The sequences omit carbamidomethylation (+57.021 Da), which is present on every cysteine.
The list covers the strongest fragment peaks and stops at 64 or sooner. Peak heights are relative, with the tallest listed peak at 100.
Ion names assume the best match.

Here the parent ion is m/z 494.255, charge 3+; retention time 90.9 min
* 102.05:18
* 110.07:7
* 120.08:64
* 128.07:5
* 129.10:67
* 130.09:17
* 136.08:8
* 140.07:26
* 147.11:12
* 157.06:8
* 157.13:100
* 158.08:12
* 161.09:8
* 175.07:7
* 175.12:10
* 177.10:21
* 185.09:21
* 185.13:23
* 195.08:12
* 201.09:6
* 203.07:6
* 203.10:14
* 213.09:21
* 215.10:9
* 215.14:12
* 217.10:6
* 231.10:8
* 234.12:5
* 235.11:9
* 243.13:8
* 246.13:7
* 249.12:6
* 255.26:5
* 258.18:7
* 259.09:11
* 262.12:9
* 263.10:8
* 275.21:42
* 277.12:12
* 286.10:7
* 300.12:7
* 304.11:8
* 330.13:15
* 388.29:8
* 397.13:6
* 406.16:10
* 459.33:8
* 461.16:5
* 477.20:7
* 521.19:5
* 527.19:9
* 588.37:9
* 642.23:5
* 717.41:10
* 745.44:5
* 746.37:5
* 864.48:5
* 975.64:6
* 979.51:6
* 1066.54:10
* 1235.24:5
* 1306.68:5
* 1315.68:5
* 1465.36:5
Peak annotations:
y1	147.11
y2	275.21
y3	388.29
y4	459.33
y5	588.37
y6	717.41
y7	864.48
y8	979.51
y9	1066.54
b2	185.13
y1-H2O	129.10
y1-NH3	130.09
y2-NH3	258.18
a2	157.13
internal-TSD-H2O	286.10
internal-TSD	304.11
internal-EEA	330.13
internal-FEE	406.16
internal-FEEA	477.20
internal-DFEE	521.19
imm(E)	102.05
imm(F)	120.08
ID: ALETSDFEEAIKK
Match probability: 0.99
Alternative assignments: none found
Mods: none
Formula: C65H105N15O24
Matched intensity: 55%
Taxon: Mytilus galloprovincialis
Precursor neutral mass: 1479.743 Da

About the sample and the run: The sample under study is from Mytilus galloprovincialis. Recorded for this sample: run type: fraction series; material: hemocytes; tmt mix: 5 control and 5 Vibrio splendidus infected pools; fraction: high pH fraction 1. Protease: trypsin. Mass spectrometer used: LTQ Orbitrap Elite.